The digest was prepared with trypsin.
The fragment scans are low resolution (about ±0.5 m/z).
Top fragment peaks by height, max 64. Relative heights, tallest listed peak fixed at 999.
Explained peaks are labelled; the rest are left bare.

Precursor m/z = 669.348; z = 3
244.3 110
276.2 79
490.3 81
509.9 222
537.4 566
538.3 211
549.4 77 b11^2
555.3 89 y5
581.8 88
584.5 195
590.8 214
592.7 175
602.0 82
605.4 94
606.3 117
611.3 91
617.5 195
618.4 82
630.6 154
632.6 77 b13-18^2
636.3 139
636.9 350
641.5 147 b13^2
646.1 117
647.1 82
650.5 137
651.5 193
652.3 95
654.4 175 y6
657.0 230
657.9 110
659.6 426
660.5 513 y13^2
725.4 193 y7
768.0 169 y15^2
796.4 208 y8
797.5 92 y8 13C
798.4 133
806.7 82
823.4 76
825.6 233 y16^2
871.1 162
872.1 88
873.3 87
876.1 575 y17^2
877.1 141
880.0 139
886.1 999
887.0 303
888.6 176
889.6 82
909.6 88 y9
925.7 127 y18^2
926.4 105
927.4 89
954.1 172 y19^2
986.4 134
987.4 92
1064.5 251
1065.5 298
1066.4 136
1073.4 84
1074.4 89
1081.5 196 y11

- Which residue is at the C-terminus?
  Lysine, symbol K.

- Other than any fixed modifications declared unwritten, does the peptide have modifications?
  No modifications to list.

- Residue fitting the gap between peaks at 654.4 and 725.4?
  With a residue mass of 71.0, alanine (A) matches the gap of 71.0.

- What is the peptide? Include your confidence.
  VGVTDNTHTTAIAAVEAAHK
Reliability: 99%
Close rivals: n/a

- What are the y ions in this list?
  y5, y6, y7, y8, y9, y11, y13, y15, y16, y17, y18 and y19.

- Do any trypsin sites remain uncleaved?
  Missed cleavages: none.

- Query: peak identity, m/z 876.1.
  The signal at m/z 876.1 is annotated y17^2: the last 17 residues (TDNTHTTAIAAVEAAHK), charge 2+.

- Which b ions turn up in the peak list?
  b11 and b13.